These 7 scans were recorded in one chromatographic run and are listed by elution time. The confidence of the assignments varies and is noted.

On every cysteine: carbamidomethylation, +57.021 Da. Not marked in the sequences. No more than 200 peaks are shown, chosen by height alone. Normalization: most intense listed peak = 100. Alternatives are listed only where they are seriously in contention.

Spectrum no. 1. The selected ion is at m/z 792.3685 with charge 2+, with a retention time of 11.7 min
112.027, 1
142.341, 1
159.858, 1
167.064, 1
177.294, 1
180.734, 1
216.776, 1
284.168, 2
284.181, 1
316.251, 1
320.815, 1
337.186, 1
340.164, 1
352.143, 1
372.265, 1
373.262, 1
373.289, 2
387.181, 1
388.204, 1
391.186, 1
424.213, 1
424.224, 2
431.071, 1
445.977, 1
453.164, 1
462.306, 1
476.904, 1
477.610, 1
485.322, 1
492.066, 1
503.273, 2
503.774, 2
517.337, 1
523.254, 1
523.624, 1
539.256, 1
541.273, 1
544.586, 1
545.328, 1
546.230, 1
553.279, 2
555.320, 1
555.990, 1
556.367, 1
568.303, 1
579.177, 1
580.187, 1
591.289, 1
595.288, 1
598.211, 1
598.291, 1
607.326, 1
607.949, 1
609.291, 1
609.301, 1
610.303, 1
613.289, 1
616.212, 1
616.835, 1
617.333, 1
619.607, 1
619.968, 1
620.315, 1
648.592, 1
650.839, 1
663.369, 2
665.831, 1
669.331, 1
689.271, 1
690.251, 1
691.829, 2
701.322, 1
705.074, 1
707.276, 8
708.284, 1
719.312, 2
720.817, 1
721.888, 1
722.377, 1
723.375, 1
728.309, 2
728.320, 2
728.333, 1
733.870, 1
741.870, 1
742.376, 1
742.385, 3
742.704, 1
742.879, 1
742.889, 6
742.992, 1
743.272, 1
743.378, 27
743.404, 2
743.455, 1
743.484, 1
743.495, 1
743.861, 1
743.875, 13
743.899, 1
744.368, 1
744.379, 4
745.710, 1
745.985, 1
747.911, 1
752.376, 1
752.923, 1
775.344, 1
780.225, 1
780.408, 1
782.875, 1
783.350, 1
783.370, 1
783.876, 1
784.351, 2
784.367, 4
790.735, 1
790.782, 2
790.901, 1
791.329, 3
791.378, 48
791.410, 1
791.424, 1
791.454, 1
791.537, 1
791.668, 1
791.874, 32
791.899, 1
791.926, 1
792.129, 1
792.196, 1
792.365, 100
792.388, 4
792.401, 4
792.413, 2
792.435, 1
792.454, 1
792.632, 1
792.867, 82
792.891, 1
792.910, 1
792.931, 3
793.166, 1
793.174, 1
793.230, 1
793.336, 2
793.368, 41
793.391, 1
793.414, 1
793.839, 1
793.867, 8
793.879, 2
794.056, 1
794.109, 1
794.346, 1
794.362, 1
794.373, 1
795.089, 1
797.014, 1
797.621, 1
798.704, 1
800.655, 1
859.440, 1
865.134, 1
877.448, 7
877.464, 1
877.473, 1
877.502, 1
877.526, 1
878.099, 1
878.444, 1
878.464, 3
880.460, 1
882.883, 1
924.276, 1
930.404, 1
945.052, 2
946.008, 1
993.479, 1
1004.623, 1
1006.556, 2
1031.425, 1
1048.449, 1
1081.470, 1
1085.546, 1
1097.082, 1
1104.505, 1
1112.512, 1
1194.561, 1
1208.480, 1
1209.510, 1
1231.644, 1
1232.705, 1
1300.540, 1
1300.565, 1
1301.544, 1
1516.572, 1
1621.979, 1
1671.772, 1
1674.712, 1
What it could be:
- ANS[Phospho]PEKPPEAGAAHK (prob. 50%)
Measured neutral mass: 1582.722 Da
Labelled peaks: 284.168 is y2, 503.273 is y10 2+, 503.774 is y10 2+ iso1, 523.254 is PPEAGA internal, 579.177 is b5, 607.326 is y12-H2O 2+, 609.301 is b6-H3PO4, 650.839 is y13-H3PO4 2+, 689.271 is b6-H2O, 690.251 is b6-NH3, 707.276 is b6, 708.284 is b6 iso1, 719.312 is b14 2+, 743.378 is p-H3PO4 2+, 780.408 is y8, 783.350 is p-H2O 2+, 792.365 is p 2+, 859.440 is y9-H2O, 877.448 is y9, 1231.644 is y12, 1300.565 is b13

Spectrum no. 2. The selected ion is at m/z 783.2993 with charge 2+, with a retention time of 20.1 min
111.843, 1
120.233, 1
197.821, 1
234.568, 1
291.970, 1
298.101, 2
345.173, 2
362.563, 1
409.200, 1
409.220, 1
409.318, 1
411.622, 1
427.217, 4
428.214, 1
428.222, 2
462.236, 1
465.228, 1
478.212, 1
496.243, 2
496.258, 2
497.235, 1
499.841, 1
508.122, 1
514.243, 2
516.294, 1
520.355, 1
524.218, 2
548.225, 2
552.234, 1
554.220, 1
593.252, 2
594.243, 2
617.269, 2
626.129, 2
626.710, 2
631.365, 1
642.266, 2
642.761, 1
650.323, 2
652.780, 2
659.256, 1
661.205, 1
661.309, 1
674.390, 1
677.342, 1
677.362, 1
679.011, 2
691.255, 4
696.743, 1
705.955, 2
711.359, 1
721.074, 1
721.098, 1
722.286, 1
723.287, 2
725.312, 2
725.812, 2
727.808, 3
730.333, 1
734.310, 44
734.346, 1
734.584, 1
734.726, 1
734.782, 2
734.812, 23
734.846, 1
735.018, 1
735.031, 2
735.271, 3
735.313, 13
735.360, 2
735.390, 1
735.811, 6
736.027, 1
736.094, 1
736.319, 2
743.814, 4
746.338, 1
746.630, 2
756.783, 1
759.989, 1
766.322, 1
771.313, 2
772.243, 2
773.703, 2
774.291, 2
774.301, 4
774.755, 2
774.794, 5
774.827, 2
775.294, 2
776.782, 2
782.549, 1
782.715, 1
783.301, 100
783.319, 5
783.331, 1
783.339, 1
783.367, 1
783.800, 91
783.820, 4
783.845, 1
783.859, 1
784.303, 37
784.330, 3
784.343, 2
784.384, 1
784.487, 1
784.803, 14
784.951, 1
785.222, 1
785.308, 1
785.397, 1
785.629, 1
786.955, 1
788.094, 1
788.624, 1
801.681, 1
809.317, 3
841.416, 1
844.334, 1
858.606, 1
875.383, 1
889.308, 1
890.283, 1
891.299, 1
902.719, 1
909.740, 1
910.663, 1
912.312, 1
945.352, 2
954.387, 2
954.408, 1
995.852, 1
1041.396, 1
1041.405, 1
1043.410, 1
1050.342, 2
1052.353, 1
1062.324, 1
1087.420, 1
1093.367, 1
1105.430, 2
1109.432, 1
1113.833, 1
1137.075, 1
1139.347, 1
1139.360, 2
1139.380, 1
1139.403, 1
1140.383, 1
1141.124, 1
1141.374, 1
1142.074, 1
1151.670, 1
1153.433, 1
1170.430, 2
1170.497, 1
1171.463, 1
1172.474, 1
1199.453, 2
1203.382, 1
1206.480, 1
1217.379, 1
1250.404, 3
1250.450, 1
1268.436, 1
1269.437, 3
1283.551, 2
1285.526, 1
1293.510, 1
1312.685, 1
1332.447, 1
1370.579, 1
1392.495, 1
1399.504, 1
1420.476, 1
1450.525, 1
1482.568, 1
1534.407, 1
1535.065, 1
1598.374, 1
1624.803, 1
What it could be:
- PSIES[Phospho]YSEDDESK (prob. 80%)
- PSIESYS[Phospho]EDDESK (prob. 20%)
The fragments leave the site open.
Protein match: Adenomatous polyposis coli protein (APC, P25054); Measured neutral mass: 1564.584 Da
Labelled peaks (top candidate): 345.173 is y3-H2O, 409.200 is b4-H2O, 427.217 is b4, 428.222 is b4 iso1, 478.212 is y4, 496.243 is b5-H3PO4, 593.252 is y5, 642.266 is y11-H3PO4 2+, 691.255 is y11 2+, 722.286 is y6, 734.310 is p-H3PO4 2+, 734.782 is y12 2+, 746.338 is b7-H3PO4, 774.291 is p-H2O 2+, 774.794 is p-NH3 2+, 775.294 is p-NH3 2+ iso1, 783.301 is p 2+, 809.317 is y7, 875.383 is b8-H3PO4, 954.387 is y8-H2O, 1041.396 is y9-H3PO4, 1105.430 is b10-H3PO4, 1139.360 is y9, 1170.430 is y10-H3PO4, 1250.404 is y10-H2O, 1268.436 is y10, 1283.551 is y11-H3PO4, 1332.447 is b11, 1370.579 is y12-H3PO4, 1450.525 is y12-H2O

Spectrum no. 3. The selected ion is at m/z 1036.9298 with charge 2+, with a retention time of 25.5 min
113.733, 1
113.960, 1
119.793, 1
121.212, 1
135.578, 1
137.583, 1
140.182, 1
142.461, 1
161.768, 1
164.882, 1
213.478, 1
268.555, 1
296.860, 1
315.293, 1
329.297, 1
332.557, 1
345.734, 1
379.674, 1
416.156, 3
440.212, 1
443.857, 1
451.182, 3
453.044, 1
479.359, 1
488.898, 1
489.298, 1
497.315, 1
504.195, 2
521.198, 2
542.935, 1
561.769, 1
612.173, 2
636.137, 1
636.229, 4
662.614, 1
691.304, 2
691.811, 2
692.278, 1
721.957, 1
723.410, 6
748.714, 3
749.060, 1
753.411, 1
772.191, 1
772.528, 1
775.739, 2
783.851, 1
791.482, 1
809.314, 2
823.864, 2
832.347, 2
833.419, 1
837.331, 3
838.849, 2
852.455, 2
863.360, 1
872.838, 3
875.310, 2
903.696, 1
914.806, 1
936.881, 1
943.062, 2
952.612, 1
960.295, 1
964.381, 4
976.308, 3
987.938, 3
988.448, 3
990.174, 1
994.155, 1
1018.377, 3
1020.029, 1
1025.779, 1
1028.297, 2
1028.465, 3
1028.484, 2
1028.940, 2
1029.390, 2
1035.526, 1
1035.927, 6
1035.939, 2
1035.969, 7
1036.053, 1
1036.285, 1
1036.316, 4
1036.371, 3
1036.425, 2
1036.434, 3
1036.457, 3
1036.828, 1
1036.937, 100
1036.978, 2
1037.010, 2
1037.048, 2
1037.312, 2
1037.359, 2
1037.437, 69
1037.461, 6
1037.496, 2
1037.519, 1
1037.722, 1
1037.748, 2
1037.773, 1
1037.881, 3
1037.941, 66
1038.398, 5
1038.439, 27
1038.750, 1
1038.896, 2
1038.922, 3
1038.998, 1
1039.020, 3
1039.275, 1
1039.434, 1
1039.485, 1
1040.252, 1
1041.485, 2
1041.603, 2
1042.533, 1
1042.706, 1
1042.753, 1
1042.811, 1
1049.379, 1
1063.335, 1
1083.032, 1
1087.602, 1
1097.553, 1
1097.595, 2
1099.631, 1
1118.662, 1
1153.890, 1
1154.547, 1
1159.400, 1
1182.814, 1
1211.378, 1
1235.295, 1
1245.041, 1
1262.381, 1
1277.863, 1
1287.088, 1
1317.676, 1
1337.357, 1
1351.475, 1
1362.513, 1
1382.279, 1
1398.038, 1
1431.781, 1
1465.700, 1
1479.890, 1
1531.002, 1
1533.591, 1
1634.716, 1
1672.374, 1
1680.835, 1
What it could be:
- GFGSGDDPY[Phospho]SSAEPHVSGVK (prob. 50%)
Measured neutral mass: 2071.845 Da
Labelled peaks: 489.298 is y5, 521.198 is b6, 636.229 is b7, 723.410 is y7, 852.455 is y8, 976.308 is b9, 987.938 is p-H3PO4 2+, 988.448 is p-H3PO4 2+ iso1, 1063.335 is b10, 1097.553 is y11

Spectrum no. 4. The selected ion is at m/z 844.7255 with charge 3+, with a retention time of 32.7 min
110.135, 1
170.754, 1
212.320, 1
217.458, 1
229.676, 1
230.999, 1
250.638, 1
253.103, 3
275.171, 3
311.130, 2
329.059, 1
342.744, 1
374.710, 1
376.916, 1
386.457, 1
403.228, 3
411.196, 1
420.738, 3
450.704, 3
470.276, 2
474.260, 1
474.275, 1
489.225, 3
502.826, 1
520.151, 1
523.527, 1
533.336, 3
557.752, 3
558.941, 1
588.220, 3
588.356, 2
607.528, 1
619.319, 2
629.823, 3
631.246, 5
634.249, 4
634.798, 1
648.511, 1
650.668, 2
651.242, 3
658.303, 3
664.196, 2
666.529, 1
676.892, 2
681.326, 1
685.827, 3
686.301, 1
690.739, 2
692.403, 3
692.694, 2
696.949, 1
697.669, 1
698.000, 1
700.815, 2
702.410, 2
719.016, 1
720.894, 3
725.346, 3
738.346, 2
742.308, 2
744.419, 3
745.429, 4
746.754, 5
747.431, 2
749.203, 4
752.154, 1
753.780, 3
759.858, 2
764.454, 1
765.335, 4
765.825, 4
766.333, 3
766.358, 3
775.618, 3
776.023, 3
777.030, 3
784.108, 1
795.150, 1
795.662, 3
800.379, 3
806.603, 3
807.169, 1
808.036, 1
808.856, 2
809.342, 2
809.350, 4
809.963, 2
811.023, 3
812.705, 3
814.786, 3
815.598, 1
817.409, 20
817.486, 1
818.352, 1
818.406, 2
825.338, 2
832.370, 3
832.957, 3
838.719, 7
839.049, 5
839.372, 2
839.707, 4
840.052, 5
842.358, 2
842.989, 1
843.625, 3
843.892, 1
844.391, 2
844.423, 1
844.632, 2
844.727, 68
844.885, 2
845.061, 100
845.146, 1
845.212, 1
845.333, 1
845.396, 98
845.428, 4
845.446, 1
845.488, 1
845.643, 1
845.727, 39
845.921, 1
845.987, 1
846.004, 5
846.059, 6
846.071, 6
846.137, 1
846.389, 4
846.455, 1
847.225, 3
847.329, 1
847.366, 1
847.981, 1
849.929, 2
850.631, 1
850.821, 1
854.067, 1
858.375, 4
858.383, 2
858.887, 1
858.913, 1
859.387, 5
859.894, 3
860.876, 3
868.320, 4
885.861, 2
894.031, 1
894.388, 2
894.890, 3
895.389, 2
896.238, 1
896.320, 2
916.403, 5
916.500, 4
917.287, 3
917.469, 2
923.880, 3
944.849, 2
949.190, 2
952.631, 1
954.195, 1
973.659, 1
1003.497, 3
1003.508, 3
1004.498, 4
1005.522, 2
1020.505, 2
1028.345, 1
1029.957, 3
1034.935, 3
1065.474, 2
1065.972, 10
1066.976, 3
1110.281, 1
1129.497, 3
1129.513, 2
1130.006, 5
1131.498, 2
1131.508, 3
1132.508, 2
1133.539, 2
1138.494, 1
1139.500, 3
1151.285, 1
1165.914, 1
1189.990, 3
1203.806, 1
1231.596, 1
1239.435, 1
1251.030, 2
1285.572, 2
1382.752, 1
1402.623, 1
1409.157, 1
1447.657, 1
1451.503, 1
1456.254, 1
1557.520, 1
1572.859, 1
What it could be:
- KKPDYLPY[Phospho]AEDESVDDLAQQK (prob. 98%)
Elemental formula: C108H167N26O42P; Matched intensity: 35%; Protein match: U4/U6.U5 tri-snRNP-associated protein 1 (SART1, O43290); Measured neutral mass: 2531.155 Da
Labelled peaks: 275.171 is y2, 403.228 is y3, 474.275 is y4, 634.798 is b10-NH3 2+, 700.815 is b11 2+, 745.429 is b6, 765.335 is b12 2+, 800.379 is y7-NH3, 808.856 is b13 2+, 817.409 is y7, 818.406 is y7 iso1, 838.719 is p-H2O 3+, 839.049 is p-H2O 3+ iso1, 844.727 is p 3+, 845.061 is p 3+ iso1, 858.383 is b14 2+, 858.887 is b14 2+ iso1, 885.861 is y15-NH3 2+, 894.388 is y15 2+, 894.890 is y15 2+ iso1, 895.389 is y15 2+ iso2, 1003.508 is y9, 1029.957 is b17 2+, 1065.474 is b18 2+, 1129.497 is b19 2+, 1130.006 is b19 2+ iso1, 1138.494 is y19 2+, 1285.572 is b10, 1447.657 is y13

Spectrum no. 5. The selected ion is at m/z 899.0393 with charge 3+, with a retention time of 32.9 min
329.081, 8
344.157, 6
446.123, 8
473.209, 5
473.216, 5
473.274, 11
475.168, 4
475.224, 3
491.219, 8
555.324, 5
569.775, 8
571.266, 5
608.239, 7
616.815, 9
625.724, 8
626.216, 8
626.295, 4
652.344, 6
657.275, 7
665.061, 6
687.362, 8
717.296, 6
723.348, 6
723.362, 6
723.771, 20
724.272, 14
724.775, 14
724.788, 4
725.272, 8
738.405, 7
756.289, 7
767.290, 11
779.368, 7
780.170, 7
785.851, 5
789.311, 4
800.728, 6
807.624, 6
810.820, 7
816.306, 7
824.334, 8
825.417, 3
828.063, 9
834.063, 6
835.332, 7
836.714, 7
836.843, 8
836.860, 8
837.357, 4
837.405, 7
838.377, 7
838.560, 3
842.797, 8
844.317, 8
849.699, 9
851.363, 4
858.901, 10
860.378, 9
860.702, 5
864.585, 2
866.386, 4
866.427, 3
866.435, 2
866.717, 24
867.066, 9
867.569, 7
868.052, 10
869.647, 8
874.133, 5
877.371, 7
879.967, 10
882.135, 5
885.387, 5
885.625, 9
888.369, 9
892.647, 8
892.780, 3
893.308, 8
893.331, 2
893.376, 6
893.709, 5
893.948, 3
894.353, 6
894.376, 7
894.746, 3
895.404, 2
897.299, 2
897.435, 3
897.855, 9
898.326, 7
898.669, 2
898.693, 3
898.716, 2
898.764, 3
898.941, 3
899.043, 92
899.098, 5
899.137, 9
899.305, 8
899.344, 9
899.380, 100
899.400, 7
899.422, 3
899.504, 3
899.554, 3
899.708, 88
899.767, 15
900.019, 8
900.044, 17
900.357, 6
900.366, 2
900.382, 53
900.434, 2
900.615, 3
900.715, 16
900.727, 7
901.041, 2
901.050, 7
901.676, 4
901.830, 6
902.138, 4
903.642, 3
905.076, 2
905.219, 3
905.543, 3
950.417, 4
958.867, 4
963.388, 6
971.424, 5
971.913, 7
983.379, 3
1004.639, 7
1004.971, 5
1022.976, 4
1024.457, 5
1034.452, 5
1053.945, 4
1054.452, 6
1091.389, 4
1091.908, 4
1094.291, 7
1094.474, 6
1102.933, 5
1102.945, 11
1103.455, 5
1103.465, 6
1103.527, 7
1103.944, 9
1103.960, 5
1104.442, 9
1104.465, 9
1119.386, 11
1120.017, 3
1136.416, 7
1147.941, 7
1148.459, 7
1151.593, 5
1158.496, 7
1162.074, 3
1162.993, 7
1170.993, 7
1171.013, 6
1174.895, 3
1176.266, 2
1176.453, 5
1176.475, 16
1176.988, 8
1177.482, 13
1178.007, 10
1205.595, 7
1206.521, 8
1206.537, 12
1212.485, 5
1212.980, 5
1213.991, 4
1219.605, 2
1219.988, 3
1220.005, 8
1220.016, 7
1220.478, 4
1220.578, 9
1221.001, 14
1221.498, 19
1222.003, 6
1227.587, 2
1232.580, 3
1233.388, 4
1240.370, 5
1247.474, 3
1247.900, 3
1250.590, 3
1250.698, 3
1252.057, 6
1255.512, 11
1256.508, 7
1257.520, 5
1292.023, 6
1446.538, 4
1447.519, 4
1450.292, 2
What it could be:
- NAASFPLRS[Phospho]PQPVCS[Phospho]PAGS[Phospho]EGTPK (prob. 40%)
- NAASFPLRS[Phospho]PQPVCS[Phospho]PAGSEGT[Phospho]PK (prob. 35%)
- NAASFPLRS[Phospho]PQPVCSPAGS[Phospho]EGT[Phospho]PK (prob. 10%)
The fragments leave the site open.
Protein match: Nipped-B-like protein (NIPBL, Q6KC79); Measured neutral mass: 2694.096 Da
Labelled peaks (top candidate): 344.157 is b4, 473.216 is b5-H2O, 491.219 is b5, 723.348 is b13 2+, 723.771 is y13 2+, 724.272 is y13 2+ iso1, 724.775 is y13 2+ iso2, 725.272 is y13 2+ iso3, 825.417 is y9-H3PO4, 866.386 is p-H3PO4 3+, 899.043 is p 3+, 1024.457 is b9, 1053.945 is y19-H3PO4 2+, 1054.452 is y19-H3PO4 2+ iso1, 1102.945 is y19 2+, 1103.455 is y19 2+ iso1, 1151.593 is b11-H3PO4, 1171.013 is y21-H3PO4 2+, 1176.475 is y20 2+, 1206.521 is y22-H3PO4 2+, 1220.005 is y21 2+, 1233.388 is y11-NH3, 1255.512 is y22 2+, 1446.538 is y13

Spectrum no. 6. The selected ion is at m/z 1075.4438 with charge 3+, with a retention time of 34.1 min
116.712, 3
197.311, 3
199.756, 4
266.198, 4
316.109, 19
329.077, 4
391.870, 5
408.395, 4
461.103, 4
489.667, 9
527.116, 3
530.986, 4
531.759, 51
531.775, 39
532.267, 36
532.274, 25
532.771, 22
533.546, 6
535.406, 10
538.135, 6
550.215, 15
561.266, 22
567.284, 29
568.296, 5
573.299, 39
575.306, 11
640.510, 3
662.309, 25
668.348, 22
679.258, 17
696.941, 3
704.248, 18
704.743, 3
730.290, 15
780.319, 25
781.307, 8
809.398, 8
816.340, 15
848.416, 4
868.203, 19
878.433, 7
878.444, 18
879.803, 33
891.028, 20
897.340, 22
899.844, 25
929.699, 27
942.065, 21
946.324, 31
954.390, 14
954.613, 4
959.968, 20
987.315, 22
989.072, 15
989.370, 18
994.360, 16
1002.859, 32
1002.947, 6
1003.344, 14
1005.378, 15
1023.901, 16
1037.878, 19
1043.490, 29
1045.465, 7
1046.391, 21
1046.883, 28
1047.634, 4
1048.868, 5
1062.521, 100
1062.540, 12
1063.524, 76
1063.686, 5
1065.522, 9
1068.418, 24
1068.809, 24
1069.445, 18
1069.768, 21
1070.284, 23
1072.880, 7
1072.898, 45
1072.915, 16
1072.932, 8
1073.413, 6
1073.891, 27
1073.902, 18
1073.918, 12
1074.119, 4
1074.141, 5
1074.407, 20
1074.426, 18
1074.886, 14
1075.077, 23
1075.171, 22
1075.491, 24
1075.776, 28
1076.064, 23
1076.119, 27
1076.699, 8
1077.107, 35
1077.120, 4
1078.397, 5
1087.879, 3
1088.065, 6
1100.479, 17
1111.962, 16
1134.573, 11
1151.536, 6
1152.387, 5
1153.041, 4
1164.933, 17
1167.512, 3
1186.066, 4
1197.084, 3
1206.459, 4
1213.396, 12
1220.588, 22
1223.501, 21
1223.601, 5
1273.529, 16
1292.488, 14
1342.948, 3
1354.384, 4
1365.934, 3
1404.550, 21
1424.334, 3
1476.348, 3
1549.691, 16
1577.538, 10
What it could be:
- EEGAYETGS[Phospho]GGAEEEAEDLSAPSAAYTAEPR (prob. 45%)
- EEGAYET[Phospho]GSGGAEEEAEDLSAPSAAYTAEPR (prob. 15%)
The fragments leave the site open.
Measured neutral mass: 3223.310 Da
Labelled peaks (top candidate): 316.109 is b3, 531.759 is y10 2+, 550.215 is b5, 567.284 is y11 2+, 573.299 is y5, 679.258 is b6, 878.433 is y8, 1045.465 is y20-NH3 2+, 1062.521 is y10, 1063.524 is y10 iso1, 1069.445 is p-H2O 3+, 1220.588 is y12, 1273.529 is y25 2+

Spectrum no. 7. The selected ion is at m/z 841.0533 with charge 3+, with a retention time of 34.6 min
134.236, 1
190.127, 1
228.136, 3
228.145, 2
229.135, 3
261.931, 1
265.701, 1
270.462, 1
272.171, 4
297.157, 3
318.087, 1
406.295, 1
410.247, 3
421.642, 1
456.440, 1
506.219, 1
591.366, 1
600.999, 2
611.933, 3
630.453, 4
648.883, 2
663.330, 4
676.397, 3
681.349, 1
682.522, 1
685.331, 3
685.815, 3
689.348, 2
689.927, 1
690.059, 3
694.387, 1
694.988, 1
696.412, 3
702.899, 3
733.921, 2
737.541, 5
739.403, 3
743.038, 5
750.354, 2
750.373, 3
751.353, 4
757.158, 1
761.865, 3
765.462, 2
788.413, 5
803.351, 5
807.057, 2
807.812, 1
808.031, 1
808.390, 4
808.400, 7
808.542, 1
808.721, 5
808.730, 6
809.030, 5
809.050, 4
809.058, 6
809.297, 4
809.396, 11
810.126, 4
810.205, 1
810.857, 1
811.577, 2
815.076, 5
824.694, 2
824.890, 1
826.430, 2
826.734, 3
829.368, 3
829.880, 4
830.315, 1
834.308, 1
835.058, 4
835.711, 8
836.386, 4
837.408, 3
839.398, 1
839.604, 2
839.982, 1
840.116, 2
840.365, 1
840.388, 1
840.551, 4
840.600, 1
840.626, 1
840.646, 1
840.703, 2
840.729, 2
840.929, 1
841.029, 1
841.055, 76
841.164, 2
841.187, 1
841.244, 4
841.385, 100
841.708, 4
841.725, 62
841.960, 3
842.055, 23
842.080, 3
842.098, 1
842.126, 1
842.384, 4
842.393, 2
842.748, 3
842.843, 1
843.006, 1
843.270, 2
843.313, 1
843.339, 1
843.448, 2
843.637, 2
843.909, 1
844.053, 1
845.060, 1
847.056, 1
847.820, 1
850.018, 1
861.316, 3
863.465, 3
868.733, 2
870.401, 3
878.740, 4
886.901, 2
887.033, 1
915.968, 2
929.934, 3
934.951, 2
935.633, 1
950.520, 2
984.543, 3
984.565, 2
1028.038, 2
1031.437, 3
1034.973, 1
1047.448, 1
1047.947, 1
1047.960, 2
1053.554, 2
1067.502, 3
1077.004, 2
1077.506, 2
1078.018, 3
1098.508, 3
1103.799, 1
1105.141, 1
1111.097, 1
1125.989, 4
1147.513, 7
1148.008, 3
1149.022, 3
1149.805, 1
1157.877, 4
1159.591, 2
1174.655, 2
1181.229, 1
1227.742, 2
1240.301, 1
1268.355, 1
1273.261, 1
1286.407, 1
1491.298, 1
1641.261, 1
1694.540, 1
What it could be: no confident match
Measured neutral mass: 2520.138 Da

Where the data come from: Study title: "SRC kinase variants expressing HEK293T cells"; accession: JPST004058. The sample comes from Homo sapiens. HEK293T cells expressing GFP-fused SRC kinase domain variants were compared with GFP-only control cells. Phosphopeptides were enriched and analysed by phosphoproteomics to study the effects of the variants. Experimental condition: strain: HEK293T; material: cell lysate; extract: TiO2 phosphopeptide enrichment. Proteins were digested with trypsin.